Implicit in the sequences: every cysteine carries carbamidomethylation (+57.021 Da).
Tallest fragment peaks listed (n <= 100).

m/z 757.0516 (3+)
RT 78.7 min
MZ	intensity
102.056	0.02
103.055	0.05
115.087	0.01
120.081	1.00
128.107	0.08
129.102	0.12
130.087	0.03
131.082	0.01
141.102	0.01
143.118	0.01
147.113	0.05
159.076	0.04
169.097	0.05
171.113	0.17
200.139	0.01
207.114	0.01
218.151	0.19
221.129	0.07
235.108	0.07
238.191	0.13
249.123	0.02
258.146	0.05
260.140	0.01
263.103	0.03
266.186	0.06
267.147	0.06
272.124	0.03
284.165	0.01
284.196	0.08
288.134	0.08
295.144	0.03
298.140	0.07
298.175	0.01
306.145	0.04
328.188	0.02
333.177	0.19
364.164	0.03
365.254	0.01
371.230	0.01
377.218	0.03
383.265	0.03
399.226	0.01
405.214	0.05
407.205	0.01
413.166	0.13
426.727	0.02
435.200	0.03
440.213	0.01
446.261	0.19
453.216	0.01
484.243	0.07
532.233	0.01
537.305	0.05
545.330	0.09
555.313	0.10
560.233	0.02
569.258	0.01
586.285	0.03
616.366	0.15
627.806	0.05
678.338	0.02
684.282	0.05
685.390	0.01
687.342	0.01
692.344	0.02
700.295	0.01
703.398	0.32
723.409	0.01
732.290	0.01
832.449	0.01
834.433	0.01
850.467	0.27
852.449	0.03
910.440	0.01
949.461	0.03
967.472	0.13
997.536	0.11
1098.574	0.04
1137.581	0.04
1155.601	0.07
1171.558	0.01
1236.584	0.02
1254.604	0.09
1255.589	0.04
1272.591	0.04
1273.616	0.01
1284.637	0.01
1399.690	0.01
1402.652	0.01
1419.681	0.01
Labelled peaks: 147.113 (y1) | 218.151 (y2) | 333.177 (y3) | 446.261 (y4) | 545.330 (y5) | 616.366 (y6) | 703.398 (y7) | 850.467 (y8) | 997.536 (y9) | 1098.574 (y10) | 1155.601 (y11) | 284.196 (b2) | 383.265 (b3) | 555.313 (b5) | 723.409 (b7) | 852.449 (b8) | 426.727 (b8 2+) | 967.472 (b9) | 484.243 (b9 2+) | 1171.558 (b11) | 586.285 (b11 2+) | 1419.681 (b13) | 129.102 (y1-H2O) | 130.087 (y1-NH3) | 200.139 (y2-H2O) | 685.390 (y7-H2O) | 832.449 (y8-H2O) | 1399.690 (y13-H2O) | 266.186 (b2-H2O) | 365.254 (b3-H2O) | 537.305 (b5-H2O) | 834.433 (b8-H2O) | 949.461 (b9-H2O) | 1254.604 (b12-H2O) | 1255.589 (b12-NH3) | 627.806 (b12-H2O 2+) | 1402.652 (b13-NH3) | 128.107 (a1) | 131.082 (int GT-CO) | 141.102 (int PA-CO) | 143.118 (int AV-CO) | 159.076 (int GT) | 169.097 (int PA) | 171.113 (int AV) | 207.114 (int FS-CO) | 221.129 (int TF-CO) | 235.108 (int FS) | 249.123 (int TF) | 258.146 (int SAV) | 263.103 (int DF) | 267.147 (int FF-CO) | 272.124 (int VGD) | 288.134 (int FGT-H2O) | 295.144 (int FF) | 298.140 (int PAE) | 306.145 (int FGT) | 328.188 (int VID) | 371.230 (int SAVI) | 399.226 (int AVID) | 405.214 (int FSAV) | 413.166 (int DPAE) | 453.216 (int FGTF) | 560.233 (int PAEDF) | 102.056 (Imm-E) | 120.081 (Imm-F)
Match: [Acetyl]-IKVGDPAEDFGTFFSAVIDAK
Reliability: 85%
Next best: other, 15%
Formula: C105H157N23O33 | Error: +0.7 ppm | Share of listed intensity explained: 89% | Bond coverage: 17 of 20 | From protein: Delta-1-pyrroline-5-carboxylate dehydrogenase, mitochondrial (ALDH4A1, P30038) | Taxon: Homo sapiens

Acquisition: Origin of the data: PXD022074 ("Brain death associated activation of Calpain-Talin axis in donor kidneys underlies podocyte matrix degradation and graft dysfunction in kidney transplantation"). Species: Homo sapiens. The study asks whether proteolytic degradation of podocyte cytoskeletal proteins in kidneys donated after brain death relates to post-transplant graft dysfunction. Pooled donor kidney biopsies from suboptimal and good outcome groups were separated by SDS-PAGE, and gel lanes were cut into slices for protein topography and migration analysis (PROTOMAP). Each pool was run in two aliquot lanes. Sample details: run type: fraction series; material: kidney cortex biopsy, pooled; fraction: gel slice 12. For digestion, trypsin was used. Data acquired on Q Exactive HF.